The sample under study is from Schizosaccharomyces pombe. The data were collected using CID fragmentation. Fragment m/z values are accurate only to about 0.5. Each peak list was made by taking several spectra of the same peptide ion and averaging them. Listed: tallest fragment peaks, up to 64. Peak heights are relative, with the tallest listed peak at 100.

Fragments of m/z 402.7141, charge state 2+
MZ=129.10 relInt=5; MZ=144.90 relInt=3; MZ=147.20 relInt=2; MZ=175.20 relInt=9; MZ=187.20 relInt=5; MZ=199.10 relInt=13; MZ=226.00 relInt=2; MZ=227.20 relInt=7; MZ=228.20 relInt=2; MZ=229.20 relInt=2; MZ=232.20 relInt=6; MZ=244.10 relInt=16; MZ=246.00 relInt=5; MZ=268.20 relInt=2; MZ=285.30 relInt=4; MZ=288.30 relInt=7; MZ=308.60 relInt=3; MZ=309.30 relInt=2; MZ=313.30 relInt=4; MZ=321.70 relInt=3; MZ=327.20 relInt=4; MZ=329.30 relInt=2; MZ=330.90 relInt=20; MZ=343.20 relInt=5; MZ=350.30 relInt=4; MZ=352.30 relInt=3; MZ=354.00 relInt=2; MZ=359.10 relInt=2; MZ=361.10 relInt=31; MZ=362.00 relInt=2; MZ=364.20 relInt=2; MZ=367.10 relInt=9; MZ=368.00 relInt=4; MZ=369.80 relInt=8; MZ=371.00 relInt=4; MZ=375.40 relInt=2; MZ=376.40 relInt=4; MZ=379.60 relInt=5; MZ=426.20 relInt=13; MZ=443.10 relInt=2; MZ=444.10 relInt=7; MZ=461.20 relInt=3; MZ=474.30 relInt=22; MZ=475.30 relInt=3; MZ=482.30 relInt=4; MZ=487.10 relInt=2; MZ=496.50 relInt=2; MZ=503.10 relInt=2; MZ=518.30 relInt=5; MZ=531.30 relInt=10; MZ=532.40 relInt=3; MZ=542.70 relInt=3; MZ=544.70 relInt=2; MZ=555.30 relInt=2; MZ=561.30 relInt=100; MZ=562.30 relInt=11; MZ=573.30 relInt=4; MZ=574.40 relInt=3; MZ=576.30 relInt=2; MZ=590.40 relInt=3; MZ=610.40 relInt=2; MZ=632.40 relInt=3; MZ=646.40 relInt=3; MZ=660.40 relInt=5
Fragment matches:
* 175.20 = y1 +R
* 232.20 = y2 +G
* 361.10 = y3 +E
* 474.30 = y4 +I
* 561.30 = y5 +S
* 660.40 = y6 +V
* 330.90 = y6 2+
* 244.10 = b3 +SGV
* 444.10 = b5 +SI
* 573.30 = b6 +E
* 343.20 = y3-H2O
* 426.20 = b5-H2O
* 555.30 = b6-H2O
* 362.00 = y3 M+1
* 475.30 = y4 M+1
* 562.30 = y5 M+1
Call: SGVSIEGR (prob. 99%)
PTMs: none
Formula: C32H57N11O13
Calculated mass: 803.4137 Da
Explained intensity: 59%
Bond coverage: 6 of 7
Order not shown by the fragments: S1-G2